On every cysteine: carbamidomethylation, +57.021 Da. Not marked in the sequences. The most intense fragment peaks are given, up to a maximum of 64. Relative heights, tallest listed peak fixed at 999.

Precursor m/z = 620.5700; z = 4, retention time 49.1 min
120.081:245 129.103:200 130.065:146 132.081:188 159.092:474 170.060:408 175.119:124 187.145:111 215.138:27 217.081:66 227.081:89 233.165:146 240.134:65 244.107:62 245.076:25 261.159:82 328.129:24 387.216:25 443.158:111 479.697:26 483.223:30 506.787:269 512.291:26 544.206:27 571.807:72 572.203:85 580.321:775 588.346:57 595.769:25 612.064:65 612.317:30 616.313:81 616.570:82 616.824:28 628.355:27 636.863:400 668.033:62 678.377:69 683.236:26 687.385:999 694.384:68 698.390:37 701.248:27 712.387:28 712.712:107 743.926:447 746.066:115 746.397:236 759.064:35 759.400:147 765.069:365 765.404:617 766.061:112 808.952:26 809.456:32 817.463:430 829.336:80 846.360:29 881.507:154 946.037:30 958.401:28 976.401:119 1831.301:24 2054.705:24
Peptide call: WGTDEEKFITIFGTRSVSHLR 0.90
Monoisotopic mass: 2478.2656 Da
Error: -5.9 ppm
Bond coverage: 14 of 20
Identified fragments: 120.081 [imm. F], 159.092 [imm. W], 175.119 [y1], 187.145 [int IT-CO], 215.138 [int IT], 217.081 [int TD], 233.165 [int FI-CO], 244.107 [b2], 245.076 [int DE], 261.159 [int FI], 387.216 [y10³⁺], 506.787 [y9²⁺], 512.291 [y4], 571.807 [y10-NH3²⁺], 580.321 [y10²⁺], 595.769 [b10-NH3²⁺], 616.313 [precursor-NH3⁴⁺], 616.570 [precursor-NH3⁴⁺ isotope], 616.824 [precursor-NH3⁴⁺ 2nd isotope], 628.355 [y11-NH3²⁺], 636.863 [y11²⁺], 678.377 [y12-H2O²⁺], 687.385 [y12²⁺], 698.390 [y6], 712.387 [y18³⁺], 743.926 [y13²⁺], 746.066 [y19³⁺], 746.397 [y19³⁺ isotope], 765.069 [y20³⁺], 765.404 [y20³⁺ isotope], 808.952 [y14-NH3²⁺], 809.456 [y14-NH3²⁺ isotope], 817.463 [y14²⁺], 829.336 [b7-NH3], 846.360 [b7], 881.507 [y15²⁺], 946.037 [y16²⁺], 976.401 [b8-NH3]

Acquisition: In terms of species, the sample is from Homo sapiens. Proteins were subjected to digestion with trypsin. Fragmentation: HCD.